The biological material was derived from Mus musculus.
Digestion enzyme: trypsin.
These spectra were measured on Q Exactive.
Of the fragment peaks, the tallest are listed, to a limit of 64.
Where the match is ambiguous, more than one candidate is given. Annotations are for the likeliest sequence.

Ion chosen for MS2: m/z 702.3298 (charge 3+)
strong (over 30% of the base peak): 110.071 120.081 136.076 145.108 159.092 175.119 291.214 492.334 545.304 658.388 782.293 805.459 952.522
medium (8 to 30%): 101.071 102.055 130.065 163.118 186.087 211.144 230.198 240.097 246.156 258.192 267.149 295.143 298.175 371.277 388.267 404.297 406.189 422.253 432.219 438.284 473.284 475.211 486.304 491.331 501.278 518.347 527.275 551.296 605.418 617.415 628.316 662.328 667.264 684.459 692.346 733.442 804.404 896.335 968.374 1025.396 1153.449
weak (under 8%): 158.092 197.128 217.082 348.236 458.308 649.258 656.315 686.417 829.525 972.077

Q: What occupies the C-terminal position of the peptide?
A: Arginine, R.

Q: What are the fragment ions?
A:
y1 +R: 175.12
y3 +QE: 432.22
y4 +I: 545.30
y5 +L: 658.39
y6 +F: 805.46
y7 +F: 952.52
b1 +[+144.1021]-T: 246.16
b2 +C[+57.0215]: 406.19
b4 +C[+57.0215]T: 667.26
b5 +D: 782.29
b6 +W: 968.37
b7 +G: 1025.40
b8 +Q: 1153.45
y1-NH3: 158.09
b4-H2O: 649.26
internal GQ: 186.09
internal TD: 217.08
internal FF-CO: 267.15
internal FF: 295.14
immonium Q: 101.07
immonium E: 102.06
immonium F: 120.08
immonium W: 159.09
intact tag: 145.11

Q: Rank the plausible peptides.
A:
1. [+144.1021]-TC[+57.0215]C[+57.0215]TDWGQFFLIQER (confidence 0.99)

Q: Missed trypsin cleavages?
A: Zero missed sites.